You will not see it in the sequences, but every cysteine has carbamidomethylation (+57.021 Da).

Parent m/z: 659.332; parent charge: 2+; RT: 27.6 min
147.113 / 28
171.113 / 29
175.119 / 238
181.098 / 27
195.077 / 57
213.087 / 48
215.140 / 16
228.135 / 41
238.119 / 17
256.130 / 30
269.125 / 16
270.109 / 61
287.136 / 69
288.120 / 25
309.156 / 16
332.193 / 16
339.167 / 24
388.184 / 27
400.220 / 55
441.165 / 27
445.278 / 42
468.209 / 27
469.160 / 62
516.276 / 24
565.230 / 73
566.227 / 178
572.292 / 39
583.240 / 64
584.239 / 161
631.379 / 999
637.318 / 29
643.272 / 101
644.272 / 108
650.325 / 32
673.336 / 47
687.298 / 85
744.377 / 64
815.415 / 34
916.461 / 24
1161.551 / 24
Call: LNEQDSEEILK (likely, 75%)
Assigned peaks:
y1	147.11
y5	631.38
b2	228.14
b6	687.30
y7-H2O	815.42
b3-H2O	339.17
b4-NH3	468.21
b5-NH3	583.24
precursor-H2O++	650.33

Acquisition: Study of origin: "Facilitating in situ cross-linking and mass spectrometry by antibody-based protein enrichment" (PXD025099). The sample comes from Homo sapiens. Experimental condition: treatment: no cross-linker; extract: anti-CCT antibody immunoprecipitation. The protein sample was treated with trypsin for digestion. Fragment spectra were generated by HCD and measured on Q Exactive HF.